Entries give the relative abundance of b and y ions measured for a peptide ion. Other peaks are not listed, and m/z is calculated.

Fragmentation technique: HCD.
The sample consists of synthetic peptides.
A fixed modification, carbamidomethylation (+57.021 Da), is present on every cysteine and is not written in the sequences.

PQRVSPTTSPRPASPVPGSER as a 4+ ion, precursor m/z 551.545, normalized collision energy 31
- mz 175.119 abund 8 <y1+>
- mz 226.119 abund 3 <b2+>
- mz 273.138 abund 42 <y5++>
- mz 284.664 abund 5 <b5++>
- mz 333.190 abund 5 <b6++>
- mz 383.714 abund 6 <b7++>
- mz 391.194 abund 2 <y3+>
- mz 434.238 abund 3 <b8++>
- mz 448.215 abund 9 <y4+>
- mz 488.264 abund 16 <b14+++>
- mz 545.268 abund 100 <y5+>
- mz 568.320 abund 7 <b5+>
- mz 625.336 abund 15 <y12++>
- mz 660.020 abund 2 <y19+++>
- mz 668.852 abund 13 <y13++>
- mz 702.707 abund 10 <y20+++>
- mz 719.376 abund 24 <y14++>
- mz 731.892 abund 71 <b14++>
- mz 741.389 abund 2 <y7+>
- mz 766.421 abund 3 <b7+>
- mz 769.900 abund 7 <y15++>
- mz 818.426 abund 4 <y16++>
- mz 829.952 abund 21 <b16++>

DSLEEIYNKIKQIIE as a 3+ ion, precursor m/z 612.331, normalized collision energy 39
- mz 148.060 abund 100 <y1+>
- mz 203.066 abund 59 <b2+>
- mz 261.145 abund 49 <y2+>
- mz 316.150 abund 13 <b3+>
- mz 374.229 abund 2 <y3+>
- mz 445.193 abund 14 <b4+>
- mz 493.306 abund 3 <y8++>
- mz 502.287 abund 8 <y4+>
- mz 574.235 abund 12 <b5+>
- mz 574.837 abund 6 <y9++>
- mz 630.382 abund 29 <y5+>
- mz 631.379 abund 8 <y10++>
- mz 731.383 abund 7 <b12++>
- mz 743.466 abund 9 <y6+>
- mz 985.604 abund 10 <y8+>
- mz 1148.667 abund 8 <y9+>
- mz 1205.605 abund 5 <b10+>
- mz 1261.751 abund 3 <y10+>

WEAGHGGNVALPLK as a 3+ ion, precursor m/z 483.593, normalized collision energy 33
- mz 147.113 abund 48 <y1+>
- mz 260.197 abund 17 <y2+>
- mz 316.129 abund 7 <b2+>
- mz 357.250 abund 100 <y3+>
- mz 405.170 abund 2 <b8++>
- mz 454.704 abund 2 <b9++>
- mz 470.334 abund 18 <y4+>
- mz 490.223 abund 4 <b10++>
- mz 503.296 abund 22 <y10++>
- mz 531.806 abund 10 <y11++>
- mz 541.371 abund 23 <y5+>
- mz 567.325 abund 33 <y12++>
- mz 631.846 abund 32 <y13++>
- mz 640.439 abund 3 <y6+>
- mz 754.482 abund 2 <y7+>
- mz 809.333 abund 4 <b8+>
- mz 811.504 abund 6 <y8+>
- mz 868.525 abund 18 <y9+>
- mz 908.401 abund 3 <b9+>
- mz 979.438 abund 4 <b10+>

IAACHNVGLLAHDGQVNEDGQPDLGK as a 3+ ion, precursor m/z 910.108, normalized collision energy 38
- mz 147.113 abund 24 <y1+>
- mz 159.113 abund 3 <y3++>
- mz 185.128 abund 46 <b2+>
- mz 204.134 abund 60 <y2+>
- mz 256.166 abund 12 <b3+>
- mz 317.218 abund 58 <y3+>
- mz 416.196 abund 5 <b4+>
- mz 432.245 abund 9 <y4+>
- mz 529.298 abund 100 <y5+>
- mz 553.255 abund 19 <b5+>
- mz 667.298 abund 27 <b6+>
- mz 714.378 abund 14 <y7+>
- mz 766.366 abund 21 <b7+>
- mz 779.383 abund 10 <b15++>
- mz 823.388 abund 27 <b8+>
- mz 829.405 abund 13 <y8+>
- mz 936.472 abund 29 <b9+>
- mz 1049.556 abund 12 <b10+>
- mz 1072.491 abund 8 <y10+>
- mz 1120.593 abund 10 <b11+>
- mz 1356.639 abund 5 <y13+>

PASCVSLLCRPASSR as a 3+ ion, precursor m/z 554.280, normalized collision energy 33
- mz 169.097 abund 17 <b2+>
- mz 175.119 abund 4 <y1+>
- mz 256.129 abund 6 <b3+>
- mz 259.140 abund 1 <y5++>
- mz 262.151 abund 1 <y2+>
- mz 337.191 abund 1 <y6++>
- mz 349.183 abund 1 <y3+>
- mz 416.160 abund 3 <b4+>
- mz 417.206 abund 1 <y7++>
- mz 473.748 abund 3 <y8++>
- mz 515.228 abund 1 <b5+>
- mz 517.273 abund 6 <y5+>
- mz 530.290 abund 3 <y9++>
- mz 572.784 abund 1 <b10++>
- mz 573.806 abund 22 <y10++>
- mz 623.340 abund 18 <y11++>
- mz 673.374 abund 1 <y6+>
- mz 703.356 abund 20 <y12++>
- mz 715.344 abund 1 <b7+>
- mz 746.872 abund 100 <y13++>
- mz 782.390 abund 72 <y14++>
- mz 946.489 abund 1 <y8+>
- mz 1146.605 abund 1 <y10+>

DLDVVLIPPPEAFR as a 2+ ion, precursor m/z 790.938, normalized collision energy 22
- mz 175.119 abund 1 <y1+>
- mz 229.118 abund 1 <b2+>
- mz 322.187 abund 1 <y2+>
- mz 344.145 abund 4 <b3+>
- mz 393.224 abund 1 <y3+>
- mz 407.216 abund 1 <y7++>
- mz 443.214 abund 9 <b4+>
- mz 463.758 abund 1 <y8++>
- mz 542.282 abund 14 <b5+>
- mz 569.835 abund 1 <y10++>
- mz 619.320 abund 1 <y5+>
- mz 655.366 abund 36 <b6+>
- mz 716.373 abund 1 <y6+>
- mz 768.450 abund 32 <b7+>
- mz 813.425 abund 100 <y7+>
- mz 865.503 abund 1 <b8+>
- mz 926.509 abund 9 <y8+>
- mz 1039.594 abund 7 <y9+>
- mz 1138.662 abund 3 <y10+>
- mz 1237.730 abund 1 <y11+>

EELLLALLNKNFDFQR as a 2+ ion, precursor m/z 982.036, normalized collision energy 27
- mz 175.119 abund 20 <y1+>
- mz 259.092 abund 34 <b2+>
- mz 303.178 abund 9 <y2+>
- mz 372.177 abund 87 <b3+>
- mz 450.246 abund 78 <y3+>
- mz 485.261 abund 64 <b4+>
- mz 534.765 abund 1 <y8++>
- mz 565.273 abund 15 <y4+>
- mz 598.345 abund 31 <b5+>
- mz 647.849 abund 11 <y10++>
- mz 669.382 abund 73 <b6+>
- mz 683.367 abund 22 <y11++>
- mz 712.341 abund 14 <y5+>
- mz 739.909 abund 35 <y12++>
- mz 782.466 abund 51 <b7+>
- mz 796.451 abund 30 <y13++>
- mz 826.384 abund 52 <y6+>
- mz 852.993 abund 36 <y14++>
- mz 895.550 abund 19 <b8+>
- mz 917.515 abund 7 <y15++>
- mz 954.479 abund 39 <y7+>
- mz 1009.593 abund 4 <b9+>
- mz 1068.522 abund 100 <y8+>
- mz 1137.688 abund 3 <b10+>
- mz 1181.606 abund 96 <y9+>
- mz 1251.731 abund 6 <b11+>
- mz 1294.690 abund 69 <y10+>
- mz 1365.727 abund 92 <y11+>
- mz 1398.799 abund 5 <b12+>
- mz 1478.811 abund 39 <y12+>
- mz 1513.826 abund 26 <b13+>
- mz 1591.896 abund 9 <y13+>
- mz 1660.895 abund 1 <b14+>
- mz 1704.979 abund 1 <y14+>
- mz 1788.953 abund 2 <b15+>